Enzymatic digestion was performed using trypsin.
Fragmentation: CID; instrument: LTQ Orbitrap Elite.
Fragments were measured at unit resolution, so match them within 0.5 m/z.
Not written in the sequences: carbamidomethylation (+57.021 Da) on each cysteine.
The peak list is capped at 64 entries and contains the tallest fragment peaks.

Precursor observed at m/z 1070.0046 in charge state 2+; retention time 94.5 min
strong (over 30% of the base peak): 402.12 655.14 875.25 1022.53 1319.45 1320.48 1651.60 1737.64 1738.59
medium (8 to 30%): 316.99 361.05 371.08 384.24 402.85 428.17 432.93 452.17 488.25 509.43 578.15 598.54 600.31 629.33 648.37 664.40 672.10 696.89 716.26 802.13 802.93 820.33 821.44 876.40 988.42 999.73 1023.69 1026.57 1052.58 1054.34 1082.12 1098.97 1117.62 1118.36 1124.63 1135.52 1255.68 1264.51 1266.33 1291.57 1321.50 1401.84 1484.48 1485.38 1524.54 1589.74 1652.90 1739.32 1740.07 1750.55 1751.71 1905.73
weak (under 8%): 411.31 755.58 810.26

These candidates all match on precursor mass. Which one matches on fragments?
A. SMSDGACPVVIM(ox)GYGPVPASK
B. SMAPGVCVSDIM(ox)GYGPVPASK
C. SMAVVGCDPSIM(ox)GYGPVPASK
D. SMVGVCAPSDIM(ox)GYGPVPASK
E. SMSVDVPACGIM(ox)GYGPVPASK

C, peptide SMAVVGCDPSIM(ox)GYGPVPASK. Per candidate, the matched b and y ions number 14 for A, 14 for B, 18 for C, 14 for D and 15 for E.

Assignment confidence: 0.99
Fragment ions: y4 402.12 | y16 1651.60 | y13 1319.45 | y7 655.14 | y13 M+1 1320.48 | y10 1022.53 | y9 875.25 | b17 1737.64 | b4-H2O 371.08 | b5 488.25 | b8 820.33 | y9 M+1 876.40 | b14 M+1 1485.38 | b12 1264.51 | y11 1135.52 | b14 1484.48 | b11 or y11-H2O 1117.62 | y17 1750.55 | y10 M+1 1023.69 | y20^2 1026.57 | a4 361.05 | b8-H2O 802.13 | b19 1905.73 | y11-NH3 1118.36